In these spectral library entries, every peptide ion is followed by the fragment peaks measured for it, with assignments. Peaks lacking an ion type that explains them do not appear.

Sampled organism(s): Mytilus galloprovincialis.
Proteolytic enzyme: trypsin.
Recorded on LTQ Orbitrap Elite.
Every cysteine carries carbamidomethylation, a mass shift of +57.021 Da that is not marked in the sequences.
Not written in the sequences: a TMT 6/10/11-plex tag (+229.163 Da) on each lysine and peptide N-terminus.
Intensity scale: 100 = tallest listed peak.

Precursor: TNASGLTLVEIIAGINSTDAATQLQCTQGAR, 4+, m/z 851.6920
175.118	22	y1
230.169	20	cleaved tag
242.149	17	int. IAG
303.176	26	y3
516.294	19	b3
532.280	19	y5
660.345	77	b5
692.311	24	y6
773.429	62	b6
820.369	53	y7
856.463	87	b7-H2O
874.476	100	b7
933.452	37	y8
987.557	43	b8
1061.503	53	y9
1162.547	47	y10
1215.663	78	b10
1304.630	40	y12
Posterior probability: 99%